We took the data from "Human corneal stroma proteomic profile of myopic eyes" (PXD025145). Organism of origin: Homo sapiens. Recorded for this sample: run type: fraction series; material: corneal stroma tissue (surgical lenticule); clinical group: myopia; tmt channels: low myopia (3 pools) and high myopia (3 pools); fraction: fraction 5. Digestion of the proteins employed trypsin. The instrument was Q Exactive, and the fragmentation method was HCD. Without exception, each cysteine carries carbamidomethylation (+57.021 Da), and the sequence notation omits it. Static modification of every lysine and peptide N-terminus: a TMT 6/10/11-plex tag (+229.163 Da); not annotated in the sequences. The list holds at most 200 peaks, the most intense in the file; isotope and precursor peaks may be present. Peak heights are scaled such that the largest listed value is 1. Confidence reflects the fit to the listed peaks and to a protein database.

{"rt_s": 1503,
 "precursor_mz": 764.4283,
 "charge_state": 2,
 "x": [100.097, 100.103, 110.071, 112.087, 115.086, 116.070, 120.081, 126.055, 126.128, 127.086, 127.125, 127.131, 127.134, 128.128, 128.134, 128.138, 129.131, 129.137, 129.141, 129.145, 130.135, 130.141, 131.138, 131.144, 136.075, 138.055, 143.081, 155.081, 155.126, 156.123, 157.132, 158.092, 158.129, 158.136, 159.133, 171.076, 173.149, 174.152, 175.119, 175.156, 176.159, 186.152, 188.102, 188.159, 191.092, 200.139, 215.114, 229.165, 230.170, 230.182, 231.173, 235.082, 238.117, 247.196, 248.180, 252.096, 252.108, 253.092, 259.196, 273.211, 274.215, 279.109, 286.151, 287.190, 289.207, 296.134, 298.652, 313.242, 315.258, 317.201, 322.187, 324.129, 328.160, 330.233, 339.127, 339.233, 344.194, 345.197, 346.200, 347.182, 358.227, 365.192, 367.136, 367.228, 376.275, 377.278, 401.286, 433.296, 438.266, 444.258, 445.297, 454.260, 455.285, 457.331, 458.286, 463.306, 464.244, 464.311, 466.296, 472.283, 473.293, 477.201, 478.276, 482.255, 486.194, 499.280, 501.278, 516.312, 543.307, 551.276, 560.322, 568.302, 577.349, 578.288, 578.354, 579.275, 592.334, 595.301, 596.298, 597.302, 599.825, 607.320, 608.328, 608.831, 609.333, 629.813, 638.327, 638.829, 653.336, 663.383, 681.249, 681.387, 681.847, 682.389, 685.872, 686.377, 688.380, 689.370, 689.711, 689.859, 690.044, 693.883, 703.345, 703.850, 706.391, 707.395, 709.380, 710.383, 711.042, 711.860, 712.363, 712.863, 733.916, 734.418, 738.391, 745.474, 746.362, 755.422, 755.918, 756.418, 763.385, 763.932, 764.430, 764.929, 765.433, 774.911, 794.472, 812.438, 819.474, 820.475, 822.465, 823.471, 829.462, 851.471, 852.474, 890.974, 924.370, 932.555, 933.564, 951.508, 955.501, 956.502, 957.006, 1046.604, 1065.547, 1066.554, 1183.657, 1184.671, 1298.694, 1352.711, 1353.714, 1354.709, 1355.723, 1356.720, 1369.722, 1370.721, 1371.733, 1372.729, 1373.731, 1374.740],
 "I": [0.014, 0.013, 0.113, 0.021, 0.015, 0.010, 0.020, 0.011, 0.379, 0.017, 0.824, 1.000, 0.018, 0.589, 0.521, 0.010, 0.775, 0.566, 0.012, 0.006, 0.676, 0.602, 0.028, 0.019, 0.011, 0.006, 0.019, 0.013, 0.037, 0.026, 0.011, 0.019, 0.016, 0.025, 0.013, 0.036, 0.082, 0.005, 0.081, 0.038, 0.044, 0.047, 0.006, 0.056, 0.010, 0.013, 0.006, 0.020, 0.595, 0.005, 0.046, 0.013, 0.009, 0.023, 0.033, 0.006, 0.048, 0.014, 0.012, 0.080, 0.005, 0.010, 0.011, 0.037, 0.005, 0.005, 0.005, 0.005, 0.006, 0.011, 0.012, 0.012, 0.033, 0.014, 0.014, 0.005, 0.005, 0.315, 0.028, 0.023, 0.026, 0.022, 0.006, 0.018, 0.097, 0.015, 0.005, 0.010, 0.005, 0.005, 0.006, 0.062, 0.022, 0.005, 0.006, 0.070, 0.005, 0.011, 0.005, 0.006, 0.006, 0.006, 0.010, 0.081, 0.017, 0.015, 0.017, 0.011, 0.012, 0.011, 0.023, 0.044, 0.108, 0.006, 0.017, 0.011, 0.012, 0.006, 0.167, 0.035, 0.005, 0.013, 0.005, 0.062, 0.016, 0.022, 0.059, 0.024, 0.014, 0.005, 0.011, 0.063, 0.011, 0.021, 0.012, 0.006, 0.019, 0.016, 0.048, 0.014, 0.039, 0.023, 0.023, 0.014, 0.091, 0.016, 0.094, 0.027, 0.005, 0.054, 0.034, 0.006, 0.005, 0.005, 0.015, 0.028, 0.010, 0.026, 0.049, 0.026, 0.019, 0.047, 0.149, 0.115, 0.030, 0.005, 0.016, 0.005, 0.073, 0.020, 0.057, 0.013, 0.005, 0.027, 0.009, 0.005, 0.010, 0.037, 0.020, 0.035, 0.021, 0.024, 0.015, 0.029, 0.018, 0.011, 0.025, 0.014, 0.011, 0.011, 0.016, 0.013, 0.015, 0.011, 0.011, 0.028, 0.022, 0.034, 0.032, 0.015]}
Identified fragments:
tag reporter	127.131
tag reporter	127.125
tag reporter	129.131
tag reporter	130.135
tag reporter	130.141
intact tag	230.170
tag reporter	128.128
tag reporter	129.137
tag reporter	128.134
tag reporter	126.128
b1+	345.197
b3+	596.298
p++	764.430
p++ M+1	764.929
H immonium	110.071
y3+	577.349
y1+	376.275
b4+	709.380
y4+	706.391
b2+	482.255
y5+	819.474
y2+	463.306
a4+	681.387
a2+	454.260
b5+	822.465
p-NH3++	755.918
intact tag M+1	231.173
a3+	568.302
y6+	932.555
b6+	951.508
b3+ M+1	597.302
p++ M+2	765.433
y7+	1046.604
b1+ M+1	346.200
tag reporter	131.138
b4+ M+1	710.383
p-H2O++	755.422
p-NH3++ M+1	756.418
y8+	1183.657
y3-NH3+	560.322
int HNL	365.192
a4+ M+1	682.389
y6+ M+1	933.564
y5+ M+1	820.475
tag reporter	131.144
y4-H2O+	688.380
b7+	1065.547
tag reporter	127.134
y3+ M+1	578.354
y4+ M+1	707.395
a5+	794.472
y4-NH3+	689.370
y1+ M+1	377.278
b5+ M+1	823.471
tag reporter	129.141
y8++	592.334
b7+ M+1	1066.554
b3-NH3+	579.275
a1+	317.201
y2+ M+1	464.311
int HNLL	478.276
tag reporter	128.138
tag reporter	129.145
b3-H2O+	578.288
y2-H2O+	445.297
b2-H2O+	464.244
Putative IDs:
1. DHNLLENSK: 0.99
Mods: only the fixed ones
Calculated monoisotopic mass: 1526.8459 Da
Precursor error: -2.5 ppm
Share of listed intensity explained: 79%
Bond coverage: 8 of 8
Protein: Lumican (LUM, P51884)
Residues: 98-106
Organism: Homo sapiens
Cleavage: one end was not made by the enzyme
Stretches of unproven order: none